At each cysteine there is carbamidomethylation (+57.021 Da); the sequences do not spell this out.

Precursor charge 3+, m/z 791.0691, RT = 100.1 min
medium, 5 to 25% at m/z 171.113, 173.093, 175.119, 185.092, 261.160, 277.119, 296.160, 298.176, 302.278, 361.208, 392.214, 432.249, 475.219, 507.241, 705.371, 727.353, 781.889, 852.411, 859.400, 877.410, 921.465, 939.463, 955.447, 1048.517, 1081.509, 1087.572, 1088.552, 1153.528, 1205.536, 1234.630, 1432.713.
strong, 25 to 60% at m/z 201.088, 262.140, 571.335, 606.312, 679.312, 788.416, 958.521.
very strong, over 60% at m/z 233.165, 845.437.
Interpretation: FIPSLSM(ox)FPTFEIGDQLAVDK
P(correct): 0.99
Mods: oxidation on M7
Formula: C110H167N23O33S
Calculated mass: 2370.1817 Da
Mass error: +1.6 ppm
Explained intensity: 54%
Source protein: Mitochondrial inner membrane protease subunit (Esi_0070_0014, D8LS42)
Species: Ectocarpus siliculosus
Stretches of unproven order: F1-I2, P3-F8, P9-T10, D15-L17, D20-K21
Assignments:
* 262.140 = y2
* 361.208 = y3
* 432.249 = y4
* 788.416 = y7
* 845.437 = y8
* 958.521 = y9
* 1087.572 = y10
* 1234.630 = y11
* 261.160 = b2
* 939.463 = b8
* 781.889 = y14-17^2+
* 233.165 = a2
* 171.113 = internal IG
* 185.092 = internal PS
* 277.119 = internal FE
* 298.176 = internal IPS
* 475.219 = internal PTFE
* 679.312 = internal PSLSM(ox)F

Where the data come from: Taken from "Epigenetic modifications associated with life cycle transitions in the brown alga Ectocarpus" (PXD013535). The analysed material came from Ectocarpus siliculosus. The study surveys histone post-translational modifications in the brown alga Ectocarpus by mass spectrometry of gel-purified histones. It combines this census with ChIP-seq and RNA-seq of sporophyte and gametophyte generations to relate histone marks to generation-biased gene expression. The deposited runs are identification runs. Conditions of this sample: strain: Ec32; material: histones from isolated nuclei; extract: acid-extracted histones, SDS-PAGE gel band, protease digest. Peptides were generated by digestion with trypsin. Recorded with HCD fragmentation (instrument: Q Exactive HF-X).